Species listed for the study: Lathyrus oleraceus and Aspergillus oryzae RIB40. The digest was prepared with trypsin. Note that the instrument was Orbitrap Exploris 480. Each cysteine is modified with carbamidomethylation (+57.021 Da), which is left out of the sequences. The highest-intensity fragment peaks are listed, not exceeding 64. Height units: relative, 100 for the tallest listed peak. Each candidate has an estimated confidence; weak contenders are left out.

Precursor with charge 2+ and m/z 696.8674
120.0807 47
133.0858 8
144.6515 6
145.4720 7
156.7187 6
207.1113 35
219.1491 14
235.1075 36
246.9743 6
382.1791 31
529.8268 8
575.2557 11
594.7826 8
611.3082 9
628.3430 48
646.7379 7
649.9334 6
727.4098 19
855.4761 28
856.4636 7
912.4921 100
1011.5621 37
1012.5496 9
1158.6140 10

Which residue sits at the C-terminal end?
That is arginine (R).

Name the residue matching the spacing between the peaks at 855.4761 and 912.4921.
The step is 57.0160; glycine (G) has residue mass 57.0215 and matches it.

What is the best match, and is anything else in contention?
SFFVGGAVPENLR
How sure: 99%

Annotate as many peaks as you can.
imm F = 120.0807; a2 = 207.1113; b2 = 235.1075; b3 = 382.1791; y5-NH3 = 611.3082; y5 = 628.3430; y6 = 727.4098; y8 = 855.4761; y9 = 912.4921; y10 = 1011.5621; y11 = 1158.6140